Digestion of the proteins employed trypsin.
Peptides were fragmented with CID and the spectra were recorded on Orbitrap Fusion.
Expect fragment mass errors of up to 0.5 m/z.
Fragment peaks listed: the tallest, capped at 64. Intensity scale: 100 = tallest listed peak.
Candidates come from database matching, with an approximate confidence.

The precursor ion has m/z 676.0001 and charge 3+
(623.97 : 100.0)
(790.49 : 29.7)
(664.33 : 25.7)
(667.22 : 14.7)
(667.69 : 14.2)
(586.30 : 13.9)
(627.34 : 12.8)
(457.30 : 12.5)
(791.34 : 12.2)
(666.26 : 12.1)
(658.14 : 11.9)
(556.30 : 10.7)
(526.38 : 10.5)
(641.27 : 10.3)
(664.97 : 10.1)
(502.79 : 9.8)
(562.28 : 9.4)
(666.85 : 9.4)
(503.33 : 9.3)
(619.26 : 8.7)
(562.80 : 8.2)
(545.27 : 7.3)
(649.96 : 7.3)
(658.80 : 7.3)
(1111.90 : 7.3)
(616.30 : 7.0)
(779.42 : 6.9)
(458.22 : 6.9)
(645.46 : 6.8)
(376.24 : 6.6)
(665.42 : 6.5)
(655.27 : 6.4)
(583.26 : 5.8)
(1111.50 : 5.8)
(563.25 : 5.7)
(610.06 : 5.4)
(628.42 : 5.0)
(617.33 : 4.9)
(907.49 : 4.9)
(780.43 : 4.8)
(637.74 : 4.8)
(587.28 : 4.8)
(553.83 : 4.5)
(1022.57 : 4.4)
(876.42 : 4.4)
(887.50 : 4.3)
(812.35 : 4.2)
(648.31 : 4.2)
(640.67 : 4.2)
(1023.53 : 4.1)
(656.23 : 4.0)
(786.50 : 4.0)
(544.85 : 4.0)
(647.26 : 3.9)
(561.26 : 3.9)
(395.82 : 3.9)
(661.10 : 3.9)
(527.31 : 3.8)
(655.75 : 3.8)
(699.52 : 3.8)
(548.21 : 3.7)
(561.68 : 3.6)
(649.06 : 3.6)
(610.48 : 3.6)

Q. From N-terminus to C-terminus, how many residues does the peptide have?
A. 16 amino acid residues.

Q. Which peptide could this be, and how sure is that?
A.
1. C[+57.0215]RIDAYQDTLYTHTLR | 0.99

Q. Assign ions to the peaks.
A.
- 502.79: y8^2+ or b8-H2O^2+
- 526.38: y4
- 545.27: b4
- 562.28: b9^2+
- 616.30: b5
- 619.26: b10^2+
- 623.97: y10^2+
- 627.34: y5
- 628.42: y5 isotope
- 779.42: b6
- 790.49: y6
- 791.34: y6 isotope
- 907.49: b7
- 1022.57: b8

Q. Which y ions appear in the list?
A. y4, y5, y6 and y10.

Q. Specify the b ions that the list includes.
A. b4, b5, b6, b7, b8, b9 and b10.